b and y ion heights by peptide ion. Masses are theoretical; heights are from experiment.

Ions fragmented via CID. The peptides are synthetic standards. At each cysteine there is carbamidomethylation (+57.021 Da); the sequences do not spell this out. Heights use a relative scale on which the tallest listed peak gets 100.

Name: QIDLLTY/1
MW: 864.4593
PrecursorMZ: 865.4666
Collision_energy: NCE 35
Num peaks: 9
283.129 2 y2
357.177 11 b3
396.213 3 y3
470.261 30 b4
509.297 2 y4
583.345 77 b5
624.324 5 y5
684.393 100 b6
737.408 3 y6

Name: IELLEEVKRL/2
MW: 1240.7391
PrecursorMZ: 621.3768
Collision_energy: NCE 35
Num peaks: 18
243.134 14 b2
288.203 4 y2
356.218 8 b3
387.229 2 y6²⁺
416.298 4 y3
443.771 6 y7²⁺
469.302 1 b4
500.314 100 y8²⁺
515.366 6 y4
555.830 18 b9²⁺
564.835 24 y9²⁺
598.345 2 b5
644.409 10 y5
727.387 1 b6
773.452 19 y6
826.456 1 b7
886.536 11 y7
999.620 12 y8

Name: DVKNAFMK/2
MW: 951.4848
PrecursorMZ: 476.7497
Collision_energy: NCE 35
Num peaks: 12
147.113 2 y1
215.103 2 b2
278.153 3 y2
369.702 29 y6²⁺
419.236 100 y7²⁺
425.222 3 y3
457.241 2 b4
496.259 4 y4
610.302 21 y5
675.346 2 b6
738.397 19 y6
806.387 4 b7

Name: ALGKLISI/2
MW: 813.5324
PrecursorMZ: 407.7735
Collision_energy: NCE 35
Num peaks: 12
132.102 8 y1
185.128 30 b2
185.626 2 b4²⁺
219.134 21 y2
242.150 2 b3
298.710 1 b6²⁺
315.713 2 y6²⁺
342.226 4 b7²⁺
372.255 5 y7²⁺
596.413 28 b6
630.419 100 y6
683.445 31 b7

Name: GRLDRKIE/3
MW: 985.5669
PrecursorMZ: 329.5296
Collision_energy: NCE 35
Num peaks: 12
148.060 40 y1
195.123 5 y3²⁺
214.130 4 b2
261.145 6 y2
273.174 100 y4²⁺
299.675 27 b5²⁺
363.722 74 b6²⁺
387.229 5 y6²⁺
389.239 3 y3
420.264 38 b7²⁺
442.241 52 b4
598.342 1 b5

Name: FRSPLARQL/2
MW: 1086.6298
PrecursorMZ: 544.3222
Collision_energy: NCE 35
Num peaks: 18
244.153 4 y4²⁺
260.160 2 y2
304.177 26 b2
349.221 4 y6²⁺
391.209 12 b3
392.737 4 y7²⁺
414.746 56 b7²⁺
416.262 4 y3
470.788 18 y8²⁺
478.775 40 b8²⁺
488.262 100 b4
600.383 4 y5
601.346 18 b5
672.383 22 b6
697.436 42 y6
784.468 62 y7
828.484 4 b7
940.569 2 y8

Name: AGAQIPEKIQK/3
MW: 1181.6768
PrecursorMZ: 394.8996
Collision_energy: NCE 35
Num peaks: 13
129.066 6 b2
147.113 2 y1
200.103 3 b3
328.162 2 b4
371.727 11 y6²⁺
388.255 11 y3
428.269 8 y7²⁺
441.246 1 b5
454.764 2 b9²⁺
492.298 8 y8²⁺
527.816 43 y9²⁺
556.327 100 y10²⁺
742.446 5 y6

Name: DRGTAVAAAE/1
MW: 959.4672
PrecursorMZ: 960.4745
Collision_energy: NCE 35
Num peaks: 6
501.242 1 b5
600.310 2 b6
671.347 3 b7
742.384 4 b8
813.421 14 b9
845.448 100 y9

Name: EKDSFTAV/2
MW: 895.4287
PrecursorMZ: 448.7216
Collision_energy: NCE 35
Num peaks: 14
189.123 100 y2
230.606 19 b4²⁺
290.171 38 y3
354.664 8 b6²⁺
373.172 8 b3
384.200 4 y7²⁺
390.182 77 b7²⁺
437.239 23 y4
524.271 8 y5
607.272 12 b5
639.298 19 y6
708.320 27 b6
767.393 4 y7
779.357 73 b7

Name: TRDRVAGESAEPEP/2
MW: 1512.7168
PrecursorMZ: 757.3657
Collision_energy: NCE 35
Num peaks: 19
258.156 2 b2
342.166 6 y3
373.183 14 b3
443.230 10 b8²⁺
471.209 2 y4
486.746 7 b9²⁺
522.265 4 b10²⁺
529.284 4 b4
586.786 100 b11²⁺
628.353 3 b5
635.313 9 b12²⁺
699.390 67 b6
706.842 4 y13²⁺
885.454 6 b8
886.379 1 y9
1043.523 3 b10
1141.548 16 y11
1172.565 9 b11
1256.575 5 y12

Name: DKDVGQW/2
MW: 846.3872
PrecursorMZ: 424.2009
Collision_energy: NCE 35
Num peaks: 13
205.097 62 y1
244.129 9 b2
322.156 4 b6²⁺
333.156 5 y2
359.156 4 b3
366.687 1 y6²⁺
390.177 50 y3
458.225 72 b4
489.246 5 y4
515.246 7 b5
604.273 16 y5
643.305 100 b6
732.367 2 y6

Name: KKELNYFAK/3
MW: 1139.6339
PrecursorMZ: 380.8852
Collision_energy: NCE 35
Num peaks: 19
129.102 24 b2²⁺
147.113 11 y1
183.113 5 y3²⁺
218.150 18 y2
250.166 4 b4²⁺
264.644 23 y4²⁺
307.187 3 b5²⁺
321.666 4 y5²⁺
365.218 77 y3
386.240 1 b3
388.719 3 b6²⁺
442.729 1 y7²⁺
462.253 4 b7²⁺
497.771 35 b8²⁺
499.324 24 b4
506.777 47 y8²⁺
528.282 100 y4
613.367 4 b5
642.325 8 y5

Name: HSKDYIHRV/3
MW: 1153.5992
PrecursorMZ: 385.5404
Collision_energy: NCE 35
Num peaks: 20
206.127 17 y3²⁺
225.098 12 b2
234.614 5 b4²⁺
262.669 8 y4²⁺
274.187 8 y2
316.145 8 b5²⁺
344.200 37 y5²⁺
372.687 25 b6²⁺
401.714 5 y6²⁺
411.246 100 y3
441.217 7 b7²⁺
465.761 8 y7²⁺
468.220 14 b4
509.277 44 y8²⁺
519.267 7 b8²⁺
524.330 14 y4
631.283 3 b5
687.394 5 y5
744.367 3 b6
802.421 3 y6